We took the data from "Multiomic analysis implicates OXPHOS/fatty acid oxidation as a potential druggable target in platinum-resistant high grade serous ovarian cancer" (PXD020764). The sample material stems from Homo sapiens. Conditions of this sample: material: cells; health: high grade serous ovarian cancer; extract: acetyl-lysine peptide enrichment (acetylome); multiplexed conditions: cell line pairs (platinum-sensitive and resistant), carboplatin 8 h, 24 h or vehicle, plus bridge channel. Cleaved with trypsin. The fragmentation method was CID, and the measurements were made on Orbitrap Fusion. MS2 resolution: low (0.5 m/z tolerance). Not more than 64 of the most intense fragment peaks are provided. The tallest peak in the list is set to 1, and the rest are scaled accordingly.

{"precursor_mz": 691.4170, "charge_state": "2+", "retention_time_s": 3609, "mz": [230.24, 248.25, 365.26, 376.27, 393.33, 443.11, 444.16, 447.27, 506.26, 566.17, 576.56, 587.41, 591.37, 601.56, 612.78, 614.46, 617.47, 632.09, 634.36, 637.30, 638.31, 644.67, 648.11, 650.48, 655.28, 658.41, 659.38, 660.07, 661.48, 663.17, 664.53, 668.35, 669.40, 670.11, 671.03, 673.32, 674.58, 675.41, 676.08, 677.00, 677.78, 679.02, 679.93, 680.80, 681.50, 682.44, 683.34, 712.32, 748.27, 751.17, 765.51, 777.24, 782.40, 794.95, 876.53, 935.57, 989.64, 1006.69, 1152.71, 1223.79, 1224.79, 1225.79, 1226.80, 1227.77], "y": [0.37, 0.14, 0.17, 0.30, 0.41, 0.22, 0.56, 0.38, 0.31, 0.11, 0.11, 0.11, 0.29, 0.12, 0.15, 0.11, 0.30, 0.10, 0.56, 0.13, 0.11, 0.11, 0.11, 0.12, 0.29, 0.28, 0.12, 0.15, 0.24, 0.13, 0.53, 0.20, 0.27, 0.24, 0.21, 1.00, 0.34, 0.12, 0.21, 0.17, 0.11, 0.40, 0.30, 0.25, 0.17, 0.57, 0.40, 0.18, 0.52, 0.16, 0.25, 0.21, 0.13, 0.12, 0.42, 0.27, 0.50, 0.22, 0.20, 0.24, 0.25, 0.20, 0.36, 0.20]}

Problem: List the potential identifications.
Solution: [TMT6plex]-YLQMK[Acetyl]AK[TMT6plex]
ID confidence: 0.99

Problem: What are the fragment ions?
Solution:
682.44  p-H2O^2
634.36  b3
748.27  y4
989.64  y6
876.53  y5
393.33  b1
447.27  y2
506.26  b2
376.27  y1
617.47  y3
935.57  b5
765.51  b4
1006.69  b6
365.26  a1

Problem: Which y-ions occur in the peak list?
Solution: y1, y2, y3, y4, y5 and y6.

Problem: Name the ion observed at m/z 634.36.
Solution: Ion b3 is the peak at m/z 634.36: the first 3 residues (YLQ), charge 1+.

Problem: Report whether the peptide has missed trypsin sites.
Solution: No, none.